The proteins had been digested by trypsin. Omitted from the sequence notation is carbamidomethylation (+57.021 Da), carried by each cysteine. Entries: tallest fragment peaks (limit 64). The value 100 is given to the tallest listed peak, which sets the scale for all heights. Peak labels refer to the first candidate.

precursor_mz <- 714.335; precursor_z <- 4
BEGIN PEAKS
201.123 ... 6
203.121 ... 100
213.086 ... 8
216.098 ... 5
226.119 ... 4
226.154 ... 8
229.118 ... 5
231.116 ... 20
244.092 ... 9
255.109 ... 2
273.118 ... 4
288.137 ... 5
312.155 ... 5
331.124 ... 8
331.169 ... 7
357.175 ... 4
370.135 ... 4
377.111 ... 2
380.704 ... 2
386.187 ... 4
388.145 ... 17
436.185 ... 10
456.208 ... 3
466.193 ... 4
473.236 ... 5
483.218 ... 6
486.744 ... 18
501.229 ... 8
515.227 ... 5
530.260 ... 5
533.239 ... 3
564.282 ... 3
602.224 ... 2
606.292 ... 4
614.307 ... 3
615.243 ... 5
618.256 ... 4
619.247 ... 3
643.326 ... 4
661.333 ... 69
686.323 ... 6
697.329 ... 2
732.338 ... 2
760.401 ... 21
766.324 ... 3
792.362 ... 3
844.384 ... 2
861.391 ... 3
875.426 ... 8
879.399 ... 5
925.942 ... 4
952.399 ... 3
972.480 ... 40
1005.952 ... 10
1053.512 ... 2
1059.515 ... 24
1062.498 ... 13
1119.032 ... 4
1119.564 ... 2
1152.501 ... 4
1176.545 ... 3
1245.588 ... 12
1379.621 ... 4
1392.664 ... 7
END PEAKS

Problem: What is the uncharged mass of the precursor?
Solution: 2853.311 Da, i.e. (m/z − 1.00728) × 4.

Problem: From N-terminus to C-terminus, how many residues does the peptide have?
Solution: Number of residues: 24.

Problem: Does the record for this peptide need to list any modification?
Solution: No modifications to list.

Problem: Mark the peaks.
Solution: 436.19 is y_3, 564.28 is y_4, 661.33 is y_5, 331.17 is y_5^2, 760.40 is y_6, 380.70 is y_6^2, 875.43 is y_7, 972.48 is y_8, 486.74 is y_8^2, 1059.52 is y_9, 530.26 is y_9^2, 1245.59 is y_10, 1392.66 is y_11, 925.94 is y_15^2, 1005.95 is y_16^2, 1062.50 is y_17^2, 1119.03 is y_18^2, 1176.55 is y_19^2, 231.12 is b_2, 288.14 is b_3, 618.26 is b_6, 643.33 is y_5-H2O, 203.12 is a_2, 201.12 is internal DI-CO, 213.09 is internal PD, 216.10 is internal SQ, 226.15 is internal PK, 229.12 is internal DI, 244.09 is internal QD, 255.11 is internal GSQ-H2O, 273.12 is internal GSQ, 312.16 is internal PDV, 331.12 is internal SQD, 357.18 is internal QDI, 377.11 is internal CSE, 386.19 is internal PKC, 388.15 is internal GSQD, 515.23 is internal PKCE, 697.33 is internal PDVPKC

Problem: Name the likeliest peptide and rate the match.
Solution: MVGSQDILCSENKFWSPDVPKCEK
Assignment confidence: 99%